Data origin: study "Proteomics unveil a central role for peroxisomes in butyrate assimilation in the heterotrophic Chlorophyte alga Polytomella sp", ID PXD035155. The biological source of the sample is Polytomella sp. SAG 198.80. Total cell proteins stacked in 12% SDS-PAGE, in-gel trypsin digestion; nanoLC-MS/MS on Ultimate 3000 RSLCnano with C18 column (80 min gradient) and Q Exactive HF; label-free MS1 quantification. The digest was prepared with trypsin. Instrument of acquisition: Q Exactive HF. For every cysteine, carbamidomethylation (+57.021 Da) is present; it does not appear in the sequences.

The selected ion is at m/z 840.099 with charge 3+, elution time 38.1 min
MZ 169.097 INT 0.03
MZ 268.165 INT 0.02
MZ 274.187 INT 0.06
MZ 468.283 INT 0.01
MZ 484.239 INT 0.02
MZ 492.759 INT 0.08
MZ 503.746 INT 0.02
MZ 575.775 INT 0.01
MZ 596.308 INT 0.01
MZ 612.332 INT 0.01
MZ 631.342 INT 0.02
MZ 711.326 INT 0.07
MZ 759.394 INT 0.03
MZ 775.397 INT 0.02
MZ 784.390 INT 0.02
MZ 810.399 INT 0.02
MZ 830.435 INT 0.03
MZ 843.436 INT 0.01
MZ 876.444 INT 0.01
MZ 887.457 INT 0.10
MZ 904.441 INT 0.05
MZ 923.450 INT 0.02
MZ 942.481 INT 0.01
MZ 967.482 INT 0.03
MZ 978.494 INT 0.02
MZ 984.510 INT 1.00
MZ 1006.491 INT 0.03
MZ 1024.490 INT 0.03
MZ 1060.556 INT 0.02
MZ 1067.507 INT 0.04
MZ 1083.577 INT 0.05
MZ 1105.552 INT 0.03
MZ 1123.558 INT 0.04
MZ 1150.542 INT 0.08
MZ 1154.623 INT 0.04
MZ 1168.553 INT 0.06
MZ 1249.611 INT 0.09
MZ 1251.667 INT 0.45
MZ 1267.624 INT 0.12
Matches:
- GSPLEKYEYTVPAVPGAQEIDVR | 99%
Elemental formula: C113H176N28O37 | Calculated monoisotopic mass: 2517.2751 Da | Backbone bonds with an ion: 15 of 22 | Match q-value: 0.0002 | Precursor neutral mass: 2517.275 Da | Residues the ladder does not order: G1-E5, E19-D21, V22-R23
Peak annotations: 984.510 [y9]; 1251.667 [y12]; 1267.624 [b11]; 887.457 [y8]; 1249.611 [b11-H2O]; 492.759 [y9++]; 1150.542 [b10-H2O]; 274.187 [y2]; 1168.553 [b10]; 904.441 [b8]; 1083.577 [y10]; 1067.507 [b9]; 1154.623 [y11]; 830.435 [y7]; 759.394 [y6]; 967.482 [y9-NH3]; 169.097 [internal PA]; 775.397 [b7]; 631.342 [y5]; 268.165 [internal VPA]; 484.239 [b5]; 575.775 [b10-H2O++]; 596.308 [internal PGAQEI]; 612.332 [b6]; 876.444 [a8]; 468.283 [internal PLEK]